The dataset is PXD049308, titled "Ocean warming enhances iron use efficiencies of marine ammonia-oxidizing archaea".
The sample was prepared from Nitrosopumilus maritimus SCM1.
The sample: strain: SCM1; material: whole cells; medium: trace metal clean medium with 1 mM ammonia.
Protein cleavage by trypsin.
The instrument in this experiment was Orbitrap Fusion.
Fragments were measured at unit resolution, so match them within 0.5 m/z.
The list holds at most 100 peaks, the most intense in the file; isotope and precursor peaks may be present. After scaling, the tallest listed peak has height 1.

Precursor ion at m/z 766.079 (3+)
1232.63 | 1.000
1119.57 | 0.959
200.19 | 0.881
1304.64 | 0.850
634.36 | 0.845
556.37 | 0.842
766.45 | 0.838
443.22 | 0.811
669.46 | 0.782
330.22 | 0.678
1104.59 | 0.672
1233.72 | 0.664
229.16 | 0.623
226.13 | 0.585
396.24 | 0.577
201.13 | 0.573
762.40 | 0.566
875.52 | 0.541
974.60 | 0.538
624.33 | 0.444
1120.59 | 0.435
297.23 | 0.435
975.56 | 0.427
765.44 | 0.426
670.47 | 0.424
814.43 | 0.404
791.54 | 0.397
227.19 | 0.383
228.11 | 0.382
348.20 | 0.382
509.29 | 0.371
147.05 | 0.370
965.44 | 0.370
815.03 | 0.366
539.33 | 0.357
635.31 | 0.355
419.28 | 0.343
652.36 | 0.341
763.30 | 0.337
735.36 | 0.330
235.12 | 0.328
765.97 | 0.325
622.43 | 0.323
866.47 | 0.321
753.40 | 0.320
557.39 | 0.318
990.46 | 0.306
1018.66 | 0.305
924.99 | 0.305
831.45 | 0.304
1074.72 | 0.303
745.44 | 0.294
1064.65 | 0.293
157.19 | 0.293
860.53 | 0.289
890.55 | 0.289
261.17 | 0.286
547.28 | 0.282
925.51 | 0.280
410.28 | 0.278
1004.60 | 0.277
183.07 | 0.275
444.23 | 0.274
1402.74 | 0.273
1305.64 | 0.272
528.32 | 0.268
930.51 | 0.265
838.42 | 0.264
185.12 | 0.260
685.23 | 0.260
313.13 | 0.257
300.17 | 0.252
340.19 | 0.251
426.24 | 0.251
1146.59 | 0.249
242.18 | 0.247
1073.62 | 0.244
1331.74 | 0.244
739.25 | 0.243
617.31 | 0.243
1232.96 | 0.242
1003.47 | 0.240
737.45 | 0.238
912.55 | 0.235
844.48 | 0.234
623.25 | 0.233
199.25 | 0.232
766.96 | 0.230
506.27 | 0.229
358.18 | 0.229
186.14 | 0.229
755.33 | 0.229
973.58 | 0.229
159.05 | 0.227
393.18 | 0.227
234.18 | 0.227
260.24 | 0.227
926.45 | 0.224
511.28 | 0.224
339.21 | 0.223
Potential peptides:
1. NSQIIIPQAVLDELQSQASNK (99%)
Mods: none
Calculated monoisotopic mass: 2295.2070 Da
Share of listed intensity explained: 38%
Bonds covered: 17 of 20
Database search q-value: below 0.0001
From protein: PilT protein domain protein (Nmar_1054, A9A4H2)
Residues the ladder does not order: N1-Q3, P7-Q8
Assigned peaks:
m/z 1232.63: y11
m/z 1119.57: y10
m/z 634.36: y6
m/z 556.37: b5
m/z 443.22: b4
m/z 669.46: b6
m/z 330.22: b3
m/z 762.40: y7
m/z 875.52: y8
m/z 1120.59: y10 iso1
m/z 670.47: b6 iso1
m/z 814.43: y15²⁺
m/z 348.20: y3
m/z 147.05: y1
m/z 635.31: y6 iso1
m/z 419.28: y4
m/z 763.30: y7 iso1
m/z 557.39: b5 iso1
m/z 1018.66: b19²⁺
m/z 745.44: y7-NH3
m/z 1064.65: b10
m/z 261.17: y2
m/z 547.28: y5
m/z 1004.60: y9
m/z 444.23: b4 iso1
m/z 1402.74: y13
m/z 528.32: a5
m/z 930.51: b17-H2O²⁺
m/z 185.12: b2-NH3
m/z 313.13: b3-NH3
m/z 426.24: b4-NH3
m/z 1331.74: y12